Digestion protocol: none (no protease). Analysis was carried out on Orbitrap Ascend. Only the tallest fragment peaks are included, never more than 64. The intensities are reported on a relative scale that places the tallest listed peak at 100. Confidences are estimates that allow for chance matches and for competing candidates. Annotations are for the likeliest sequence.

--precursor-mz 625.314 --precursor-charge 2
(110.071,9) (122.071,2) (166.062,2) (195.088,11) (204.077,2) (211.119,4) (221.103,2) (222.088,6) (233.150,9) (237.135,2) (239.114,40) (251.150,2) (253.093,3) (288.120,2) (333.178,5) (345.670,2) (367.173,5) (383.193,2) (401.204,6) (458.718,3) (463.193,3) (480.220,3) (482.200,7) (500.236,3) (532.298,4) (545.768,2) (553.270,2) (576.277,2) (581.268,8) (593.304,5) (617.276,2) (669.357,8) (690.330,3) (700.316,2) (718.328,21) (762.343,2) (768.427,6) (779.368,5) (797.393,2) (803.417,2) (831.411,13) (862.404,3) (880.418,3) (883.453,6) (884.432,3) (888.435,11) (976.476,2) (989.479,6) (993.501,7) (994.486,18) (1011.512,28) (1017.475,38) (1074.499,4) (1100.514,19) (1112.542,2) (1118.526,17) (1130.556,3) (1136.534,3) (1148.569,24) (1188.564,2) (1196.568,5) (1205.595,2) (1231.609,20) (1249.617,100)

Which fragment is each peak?
233.150 [y2+], 532.298 [y5+], 669.357 [y6+], 768.427 [y7+], 883.453 [y8+], 1011.512 [y9+], 1148.569 [y10+], 239.114 [b2+], 367.173 [b3+], 482.200 [b4+], 581.268 [b5+], 718.328 [b6+], 831.411 [b7+], 888.435 [b8+], 1017.475 [b9+], 1118.526 [b10+], 401.204 [y4-H2O+], 993.501 [y9-H2O+], 994.486 [y9-NH3+], 1130.556 [y10-H2O+], 221.103 [b2-H2O+], 700.316 [b6-H2O+], 500.236 [b9-H2O++], 1100.514 [b10-H2O+], 211.119 [a2+], 553.270 [a5+], 690.330 [a6+], 803.417 [a7+], 989.479 [a9+], 1249.617 [precursor+], 237.135 [int(VH)], 251.150 [int(HL)], 288.120 [int(GET)], 480.220 [int(HQDV)], 110.071 [imm H]

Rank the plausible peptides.
THQDVHLGETL
ID confidence: 99%

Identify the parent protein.
Ubiquitin carboxyl-terminal hydrolase isozyme L5 (UCHL5, Q9Y5K5), residues 101 to 111.